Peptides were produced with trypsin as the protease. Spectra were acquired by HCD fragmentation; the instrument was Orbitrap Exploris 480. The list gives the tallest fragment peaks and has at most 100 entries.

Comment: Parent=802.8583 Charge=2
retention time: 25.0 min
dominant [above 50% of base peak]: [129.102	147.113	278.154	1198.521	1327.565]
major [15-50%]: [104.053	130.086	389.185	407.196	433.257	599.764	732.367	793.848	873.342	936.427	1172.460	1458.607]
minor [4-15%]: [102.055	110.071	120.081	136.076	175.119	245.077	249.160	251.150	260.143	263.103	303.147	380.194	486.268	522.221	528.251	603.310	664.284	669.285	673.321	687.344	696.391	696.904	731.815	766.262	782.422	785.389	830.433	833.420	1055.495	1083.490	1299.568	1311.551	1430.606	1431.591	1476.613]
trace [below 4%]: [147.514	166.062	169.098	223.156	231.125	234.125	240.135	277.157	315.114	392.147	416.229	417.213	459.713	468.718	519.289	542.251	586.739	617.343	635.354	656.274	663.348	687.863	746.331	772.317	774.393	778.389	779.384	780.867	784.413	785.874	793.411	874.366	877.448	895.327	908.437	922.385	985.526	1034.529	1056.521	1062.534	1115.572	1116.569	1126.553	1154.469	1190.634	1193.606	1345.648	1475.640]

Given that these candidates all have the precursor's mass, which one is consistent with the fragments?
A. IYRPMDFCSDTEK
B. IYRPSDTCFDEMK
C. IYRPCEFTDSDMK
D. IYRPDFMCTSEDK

Answer: B, IYRPSDTCFDEMK.

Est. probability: 0.99
Peak annotations: E immonium = 102.055; M immonium = 104.053; F immonium = 120.081; y1-H2O = 129.102; y1-NH3 = 130.086; Y immonium = 136.076; y1 = 147.113; DE internal = 245.077; a2 = 249.160; y2-H2O = 260.143; FD internal = 263.103; b2 = 277.157; y2 = 278.154; y3-H2O = 389.185; FDE internal = 392.147; y3 = 407.196; b3-NH3 = 416.229; b7++ = 417.213; b3 = 433.257; b8-H2O++ = 459.713; b8++ = 468.718; y4 = 522.221; b9++ = 542.251; y10++ = 586.739; b10++ = 599.764; b5 = 617.343; y11-NH3++ = 656.274; b11++ = 664.284; y5 = 669.285; b6 = 732.367; parent-H2O++ = 793.848; b7 = 833.420; y7 = 873.342; b8 = 936.427; a9 = 1055.495; b9 = 1083.490; y10 = 1172.460; b10 = 1198.521; a11 = 1299.568; y11-NH3 = 1311.551; b11 = 1327.565; a12 = 1430.606; b12 = 1458.607